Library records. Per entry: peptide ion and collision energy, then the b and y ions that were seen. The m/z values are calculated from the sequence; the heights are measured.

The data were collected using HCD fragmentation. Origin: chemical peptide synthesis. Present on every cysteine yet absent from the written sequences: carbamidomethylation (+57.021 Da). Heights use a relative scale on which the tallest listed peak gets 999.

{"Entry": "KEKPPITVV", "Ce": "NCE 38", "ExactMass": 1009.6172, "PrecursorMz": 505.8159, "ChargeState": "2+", "mz": [118.086,217.155,242.150,258.145,290.676,318.202,347.218,377.247,386.240,397.742,447.276,483.293,528.339,580.345,625.392,693.429,753.487,794.477,882.529,893.545], "ab": [492,999,83,297,315,299,129,42,558,172,124,409,99,250,789,586,123,793,77,167], "assignment": ["y1","y2","b4++","b2","b5++","y3","b6++","y7++","b3","b7++","b8++","b4","y5","b5","y6","b6","y7","b7","y8","b8"]}

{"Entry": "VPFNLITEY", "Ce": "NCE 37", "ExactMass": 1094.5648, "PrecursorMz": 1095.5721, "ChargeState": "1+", "mz": [182.081,197.128,311.124,344.197,412.171,458.240,571.324,684.408], "ab": [28,442,12,230,14,999,346,14], "assignment": ["y1","b2","y2","b3","y3","b4","b5","b6"]}

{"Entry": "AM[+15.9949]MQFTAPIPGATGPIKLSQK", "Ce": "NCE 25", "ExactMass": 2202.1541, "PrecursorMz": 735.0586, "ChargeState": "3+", "mz": [147.113,219.080,350.120,362.203,407.263,435.774,475.287,478.179,486.298,598.854,625.247,655.396,703.922,726.295,739.440,789.964,797.332,863.499,870.541,894.385,971.588,1007.469,1099.647,1196.700,1406.837], "ab": [32,38,30,31,39,27,28,154,43,999,161,22,760,54,453,494,201,452,68,29,56,113,33,233,25], "assignment": ["y1","b2","b3","y3","y7++","y8++","y4","b4","y9++","y12++","b5","y13++","y14++","b6","y15++","y16++","b7","y17++","y8","b8","y9","b9","y11","y12","y14"]}